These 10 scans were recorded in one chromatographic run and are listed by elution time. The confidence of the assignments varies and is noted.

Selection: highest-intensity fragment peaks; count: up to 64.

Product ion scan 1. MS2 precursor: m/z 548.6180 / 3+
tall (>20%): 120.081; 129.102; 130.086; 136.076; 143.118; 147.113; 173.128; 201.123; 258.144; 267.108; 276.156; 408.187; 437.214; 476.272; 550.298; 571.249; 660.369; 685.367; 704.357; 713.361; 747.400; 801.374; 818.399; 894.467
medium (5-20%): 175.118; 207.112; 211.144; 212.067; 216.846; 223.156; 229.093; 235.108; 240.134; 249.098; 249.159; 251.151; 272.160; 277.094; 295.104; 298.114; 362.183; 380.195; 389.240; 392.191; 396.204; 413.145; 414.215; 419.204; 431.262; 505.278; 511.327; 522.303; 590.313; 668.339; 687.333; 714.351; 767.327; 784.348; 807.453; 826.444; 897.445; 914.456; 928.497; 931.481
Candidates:
  [Carbamidomethyl]-LEHLYLNNNSIEK | 0.60
  LEH[Carbamidomethyl]LYLNNNSIEK | 0.10
  another sequence or form | 0.30
These differ only in where the modification sits.
Marked peaks, taking the likeliest candidate: 147.113 -> y1+, 276.156 -> y2+, 389.240 -> y3+, 476.272 -> y4+, 590.313 -> y5+, 704.357 -> y6+, 818.399 -> y7+, 931.481 -> y8+, 437.214 -> b3+, 550.298 -> b4+, 713.361 -> b5+, 826.444 -> b6+, 129.102 -> y1-H2O+, 130.086 -> y1-NH3+, 258.144 -> y2-H2O+, 687.333 -> y6-NH3+, 801.374 -> y7-NH3+, 914.456 -> y8-NH3+, 419.204 -> b3-H2O+, 143.118 -> a1+, 272.160 -> a2+, 522.303 -> a4+, 685.367 -> a5+, 173.128 -> int(SI-CO), 201.123 -> int(SI), 223.156 -> int(HL-CO), 229.093 -> int(NN), 249.098 -> int(EH-H2O), 251.151 -> int(HL), 267.108 -> int(EH), 362.183 -> int(EHL-H2O), 380.195 -> int(EHL), 414.215 -> int(HLY), 136.076 -> immonium Y

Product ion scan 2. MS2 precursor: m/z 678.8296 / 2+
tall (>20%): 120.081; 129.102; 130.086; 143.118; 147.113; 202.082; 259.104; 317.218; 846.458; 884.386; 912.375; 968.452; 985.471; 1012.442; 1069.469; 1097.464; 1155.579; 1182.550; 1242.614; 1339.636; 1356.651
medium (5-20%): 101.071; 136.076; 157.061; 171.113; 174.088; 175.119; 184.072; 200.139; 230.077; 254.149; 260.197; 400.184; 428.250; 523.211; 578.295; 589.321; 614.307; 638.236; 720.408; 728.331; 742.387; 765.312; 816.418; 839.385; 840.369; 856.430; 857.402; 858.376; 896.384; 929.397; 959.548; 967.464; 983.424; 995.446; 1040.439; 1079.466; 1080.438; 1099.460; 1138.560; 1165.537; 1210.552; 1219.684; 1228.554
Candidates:
  NSGIENGAFQGLK and a sodium ion in place of a proton (+21.982 Da), position not fixed by the fragments | 0.90
Protein match: Decorin (Dcn, P28654); Protein positions: 183-195
Marked peaks: 147.113 -> y1+, 260.197 -> y2+, 317.218 -> y3+, 720.408 -> y7+, 985.471 -> y9+, 1155.579 -> y11+, 578.295 -> y11++, 1242.614 -> y12+, 202.082 -> b2+, 259.104 -> b3+, 523.211 -> b5+, 765.312 -> b8+, 912.375 -> b9+, 1040.439 -> b10+, 1097.464 -> b11+, 1210.552 -> b12+, 129.102 -> y1-H2O+, 130.086 -> y1-NH3+, 428.250 -> y4-NH3+, 967.464 -> y9-H2O+, 968.452 -> y9-NH3+, 1138.560 -> y11-NH3+, 184.072 -> b2-H2O+, 1080.438 -> b11-NH3+, 174.088 -> a2+, 884.386 -> a9+, 1012.442 -> a10+, 1069.469 -> a11+, 1182.550 -> a12+, 1356.651 -> precursor+, 143.118 -> int(GI-CO), 171.113 -> int(GI), 101.071 -> immonium Q, 120.081 -> immonium F

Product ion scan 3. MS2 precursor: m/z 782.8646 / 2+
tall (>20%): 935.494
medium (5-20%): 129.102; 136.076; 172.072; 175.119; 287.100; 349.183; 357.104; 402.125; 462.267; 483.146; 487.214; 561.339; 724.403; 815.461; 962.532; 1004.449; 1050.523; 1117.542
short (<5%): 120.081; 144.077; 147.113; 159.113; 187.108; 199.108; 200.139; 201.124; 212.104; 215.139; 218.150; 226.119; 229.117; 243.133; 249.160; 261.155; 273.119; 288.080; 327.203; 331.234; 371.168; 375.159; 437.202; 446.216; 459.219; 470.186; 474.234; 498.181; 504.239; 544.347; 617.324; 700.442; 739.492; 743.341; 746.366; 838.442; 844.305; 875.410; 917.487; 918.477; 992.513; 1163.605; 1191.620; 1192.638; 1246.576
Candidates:
  [Carbamidomethyl]-GGDDLDPNYVLSSR | 0.70
  another sequence or form | 0.30
Marked peaks: 175.119 -> y1+, 349.183 -> y3+, 462.267 -> y4+, 561.339 -> y5+, 724.403 -> y6+, 838.442 -> y7+, 935.494 -> y8+, 1050.523 -> y9+, 1163.605 -> y10+, 172.072 -> b2+, 287.100 -> b3+, 402.125 -> b4+, 917.487 -> y8-H2O+, 918.477 -> y8-NH3+, 144.077 -> a2+, 201.124 -> int(LS), 212.104 -> int(PN), 229.117 -> int(DL), 288.080 -> int(GDD), 474.234 -> int(PNYV), 136.076 -> immonium Y

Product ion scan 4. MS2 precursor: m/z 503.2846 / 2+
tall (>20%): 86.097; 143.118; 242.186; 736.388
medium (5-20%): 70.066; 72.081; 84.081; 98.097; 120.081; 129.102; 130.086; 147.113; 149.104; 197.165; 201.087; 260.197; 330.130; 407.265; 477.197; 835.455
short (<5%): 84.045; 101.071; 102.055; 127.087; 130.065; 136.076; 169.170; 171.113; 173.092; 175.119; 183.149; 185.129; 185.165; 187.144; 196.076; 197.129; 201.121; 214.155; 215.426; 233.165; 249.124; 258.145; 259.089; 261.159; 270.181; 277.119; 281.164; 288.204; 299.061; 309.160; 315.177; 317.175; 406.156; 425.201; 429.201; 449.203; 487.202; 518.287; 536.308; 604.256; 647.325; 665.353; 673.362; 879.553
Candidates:
  [Carbamidomethyl]-IVAEEFLK | 0.90
Elemental formula: C47H76N10O14; Explained intensity: 73%; Protein match: Actin-related protein 2/3 complex subunit 4 (Arpc4, P59999); Protein positions: 159-166; Stretches of unproven order: none
Marked peaks: 147.113 -> y1+, 260.197 -> y2+, 407.265 -> y3+, 536.308 -> y4+, 665.353 -> y5+, 736.388 -> y6+, 835.455 -> y7+, 171.113 -> b1+, 270.181 -> b2+, 129.102 -> y1-H2O+, 130.086 -> y1-NH3+, 143.118 -> a1+, 242.186 -> a2+, 173.092 -> int(AE-CO), 201.087 -> int(AE), 233.165 -> int(FL-CO), 249.124 -> int(EF-CO), 261.159 -> int(FL), 277.119 -> int(EF), 330.130 -> int(AEE), 429.201 -> int(VAEE), 477.197 -> int(AEEF), 72.081 -> immonium V, 84.045 -> immonium E-H2O, 84.081 -> immonium K-NH3, 86.097 -> immonium L/I, 102.055 -> immonium E, 120.081 -> immonium F

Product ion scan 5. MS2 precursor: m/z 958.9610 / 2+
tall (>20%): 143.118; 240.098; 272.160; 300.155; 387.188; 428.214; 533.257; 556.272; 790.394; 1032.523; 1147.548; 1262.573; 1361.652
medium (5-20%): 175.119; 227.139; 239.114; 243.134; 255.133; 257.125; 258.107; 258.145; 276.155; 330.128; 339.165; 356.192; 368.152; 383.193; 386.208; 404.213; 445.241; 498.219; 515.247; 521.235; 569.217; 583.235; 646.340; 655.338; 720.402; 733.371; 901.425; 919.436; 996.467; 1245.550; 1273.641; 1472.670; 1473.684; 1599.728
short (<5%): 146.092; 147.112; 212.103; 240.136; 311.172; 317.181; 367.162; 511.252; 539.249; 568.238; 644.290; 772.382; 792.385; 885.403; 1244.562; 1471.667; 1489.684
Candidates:
  [Carbamidomethyl]-LEQQVDDLEGSLEQEK | 0.65
  LE[Carbamidomethyl]QQVDDLEGSLEQEK | 0.05
  another sequence or form | 0.30
These differ only in where the modification sits.
Marked peaks, taking the likeliest candidate: 147.112 -> y1+, 276.155 -> y2+, 404.213 -> y3+, 533.257 -> y4+, 646.340 -> y5+, 733.371 -> y6+, 790.394 -> y7+, 919.436 -> y8+, 1032.523 -> y9+, 1147.548 -> y10+, 1262.573 -> y11+, 1361.652 -> y12+, 300.155 -> b2+, 428.214 -> b3+, 556.272 -> b4+, 655.338 -> b5+, 258.145 -> y2-H2O+, 387.188 -> y3-NH3+, 515.247 -> y4-H2O+, 772.382 -> y7-H2O+, 901.425 -> y8-H2O+, 1244.562 -> y11-H2O+, 1245.550 -> y11-NH3+, 1472.670 -> y13-NH3+, 539.249 -> b4-NH3+, 143.118 -> a1+, 272.160 -> a2+, 240.098 -> int(EQ-H2O), 243.134 -> int(LE), 257.125 -> int(QQ), 258.107 -> int(EQ), 330.128 -> int(VDD), 356.192 -> int(QQV), 1473.684 -> y13-NH3+ isotope

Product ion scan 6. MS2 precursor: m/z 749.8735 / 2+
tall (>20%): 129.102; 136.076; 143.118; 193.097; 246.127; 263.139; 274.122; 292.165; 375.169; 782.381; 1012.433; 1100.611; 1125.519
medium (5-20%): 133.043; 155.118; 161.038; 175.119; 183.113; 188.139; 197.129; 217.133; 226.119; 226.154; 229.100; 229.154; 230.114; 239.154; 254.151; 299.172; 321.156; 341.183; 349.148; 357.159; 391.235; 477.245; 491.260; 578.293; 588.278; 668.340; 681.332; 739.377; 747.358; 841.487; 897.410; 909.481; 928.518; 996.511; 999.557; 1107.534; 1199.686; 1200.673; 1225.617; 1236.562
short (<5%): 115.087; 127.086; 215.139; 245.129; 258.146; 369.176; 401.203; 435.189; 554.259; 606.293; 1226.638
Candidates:
  C[Carbamidomethyl]LTQSGIAGGYKPF | 0.99
Elemental formula: C67H103N17O20S; Explained intensity: 40%; Protein match: Sorcin (Sri, Q6P069); Protein positions: 57-70; Stretches of unproven order: C1-L2, G6-I7, G9-Y11, P13-F14
Marked peaks: 263.139 -> y2+, 391.235 -> y3+, 668.340 -> y6+, 739.377 -> y7+, 909.481 -> y9+, 996.511 -> y10+, 1225.617 -> y12+, 274.122 -> b2+, 375.169 -> b3+, 245.129 -> y2-H2O+, 357.159 -> b3-H2O+, 133.043 -> a1+, 246.127 -> a2+, 258.146 -> int(SGI), 299.172 -> int(GIAG), 349.148 -> int(AGGY), 136.076 -> immonium Y

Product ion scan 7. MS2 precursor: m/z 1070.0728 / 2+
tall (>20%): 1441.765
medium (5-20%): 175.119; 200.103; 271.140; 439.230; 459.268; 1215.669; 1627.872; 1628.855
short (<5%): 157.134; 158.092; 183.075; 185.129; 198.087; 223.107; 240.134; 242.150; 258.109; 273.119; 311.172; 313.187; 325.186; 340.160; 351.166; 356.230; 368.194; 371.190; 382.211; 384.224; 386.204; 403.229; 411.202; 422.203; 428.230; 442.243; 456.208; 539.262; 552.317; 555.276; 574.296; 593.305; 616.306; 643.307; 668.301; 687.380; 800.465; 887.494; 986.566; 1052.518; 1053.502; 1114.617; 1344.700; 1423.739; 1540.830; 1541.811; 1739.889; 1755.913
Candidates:
  AQALQSVPETQVSILDNGLR | 0.99
Elemental formula: C91H155N27O32; Explained intensity: 75%; Protein match: Cytochrome b-c1 complex subunit 1, mitochondrial (Uqcrc1, Q9CZ13); Protein positions: 39-58; Stretches of unproven order: A1-Q2, N17-L19
Marked peaks: 175.119 -> y1+, 459.268 -> y4+, 574.296 -> y5+, 687.380 -> y6+, 800.465 -> y7+, 887.494 -> y8+, 986.566 -> y9+, 1114.617 -> y10+, 1215.669 -> y11+, 1344.700 -> y12+, 1441.765 -> y13+, 1540.830 -> y14+, 1627.872 -> y15+, 1755.913 -> y16+, 200.103 -> b2+, 271.140 -> b3+, 384.224 -> b4+, 158.092 -> y1-NH3+, 442.243 -> y4-NH3+, 1423.739 -> y13-H2O+, 183.075 -> b2-NH3+, 356.230 -> a4+, 157.134 -> int(AL-CO), 185.129 -> int(AL), 242.150 -> int(LQ), 313.187 -> int(QAL), 456.208 -> int(PETQ), 555.276 -> int(PETQV)

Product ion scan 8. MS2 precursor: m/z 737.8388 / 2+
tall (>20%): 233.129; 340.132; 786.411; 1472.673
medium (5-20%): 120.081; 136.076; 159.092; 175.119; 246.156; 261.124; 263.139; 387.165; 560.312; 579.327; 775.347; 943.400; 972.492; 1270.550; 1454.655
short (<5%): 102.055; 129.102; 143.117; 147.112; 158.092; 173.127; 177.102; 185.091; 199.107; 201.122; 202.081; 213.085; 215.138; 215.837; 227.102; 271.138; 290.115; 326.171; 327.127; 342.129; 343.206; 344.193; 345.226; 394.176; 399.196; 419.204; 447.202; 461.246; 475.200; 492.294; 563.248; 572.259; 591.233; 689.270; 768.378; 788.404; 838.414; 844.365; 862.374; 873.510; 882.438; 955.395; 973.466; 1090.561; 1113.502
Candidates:
  C[Pyro-carbamidomethyl]VPYWPEVGTQR | 0.50
  another sequence or form | 0.50
Marked peaks: 175.119 -> y1+, 461.246 -> y4+, 560.312 -> y5+, 786.411 -> y7+, 972.492 -> y8+, 340.132 -> b3+, 689.270 -> b5+, 158.092 -> y1-NH3+, 326.171 -> int(PEV), 447.202 -> int(PYW), 102.055 -> immonium E, 136.076 -> immonium Y, 159.092 -> immonium W

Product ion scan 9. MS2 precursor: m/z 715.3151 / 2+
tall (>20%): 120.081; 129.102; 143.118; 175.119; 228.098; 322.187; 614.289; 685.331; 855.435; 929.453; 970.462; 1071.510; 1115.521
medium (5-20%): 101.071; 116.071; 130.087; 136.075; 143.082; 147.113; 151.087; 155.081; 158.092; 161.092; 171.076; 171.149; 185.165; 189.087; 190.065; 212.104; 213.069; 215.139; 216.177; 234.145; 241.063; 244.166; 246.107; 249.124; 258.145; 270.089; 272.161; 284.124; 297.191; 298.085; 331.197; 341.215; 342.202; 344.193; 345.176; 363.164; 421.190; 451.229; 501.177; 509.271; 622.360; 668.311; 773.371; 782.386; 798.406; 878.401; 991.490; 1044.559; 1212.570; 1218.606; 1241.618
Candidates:
  [Carbamidomethyl]-C[Carbamidomethyl]PGEFC[Carbamidomethyl]LFQSK | 0.90
Elemental formula: C62H92N16O19S2; Explained intensity: 23%; Protein match: Lactotransferrin (Ltf, P08071); Protein positions: 643-653; Stretches of unproven order: G3-E4, F8-Q9
Marked peaks: 147.113 -> y1+, 234.145 -> y2+, 509.271 -> y4+, 622.360 -> y5+, 782.386 -> y6+, 929.453 -> y7+, 1115.521 -> y9+, 1212.570 -> y10+, 501.177 -> b4+, 129.102 -> y1-H2O+, 130.087 -> y1-NH3+, 344.193 -> y3-H2O+, 345.176 -> y3-NH3+, 190.065 -> a1+, 101.071 -> immonium Q, 120.081 -> immonium F

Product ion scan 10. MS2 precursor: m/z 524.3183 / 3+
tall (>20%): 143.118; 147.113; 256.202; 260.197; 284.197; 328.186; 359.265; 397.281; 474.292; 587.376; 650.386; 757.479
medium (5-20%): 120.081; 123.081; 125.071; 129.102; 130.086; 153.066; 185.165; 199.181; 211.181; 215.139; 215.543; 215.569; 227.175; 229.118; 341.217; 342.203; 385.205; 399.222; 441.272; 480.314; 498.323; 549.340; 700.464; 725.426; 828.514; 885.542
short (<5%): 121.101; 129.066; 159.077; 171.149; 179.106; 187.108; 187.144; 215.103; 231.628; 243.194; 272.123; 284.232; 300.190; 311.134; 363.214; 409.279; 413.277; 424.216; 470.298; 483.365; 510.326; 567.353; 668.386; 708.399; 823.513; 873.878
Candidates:
  [Carbamidomethyl]-LLLTSTGAGIIDVIK | 0.75
  another sequence or form | 0.25
Marked peaks: 147.113 -> y1+, 260.197 -> y2+, 359.265 -> y3+, 474.292 -> y4+, 587.376 -> y5+, 700.464 -> y6+, 757.479 -> y7+, 828.514 -> y8+, 885.542 -> y9+, 284.197 -> b2+, 397.281 -> b3+, 498.323 -> b4+, 129.102 -> y1-H2O+, 130.086 -> y1-NH3+, 480.314 -> b4-H2O+, 567.353 -> b5-H2O+, 725.426 -> b7-H2O+, 143.118 -> a1+, 256.202 -> a2+, 129.066 -> int(GA), 159.077 -> int(TG), 187.108 -> int(DV-CO), 187.144 -> int(LT-CO), 199.181 -> int(LL-CO), 215.103 -> int(DV), 215.139 -> int(LT), 227.175 -> int(LL), 229.118 -> int(ID), 328.186 -> int(IDV), 342.203 -> int(IID), 399.222 -> int(GIID), 441.272 -> int(IIDV)

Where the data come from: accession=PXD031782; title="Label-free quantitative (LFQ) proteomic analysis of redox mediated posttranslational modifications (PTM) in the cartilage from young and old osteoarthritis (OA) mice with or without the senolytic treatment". Source organism: Mus musculus. The sample: strain: C57BL/6; material: knee joint cartilage; health: osteoarthritis (anterior cruciate ligament transection). Proteolysis: trypsin. Instrument = Q Exactive HF.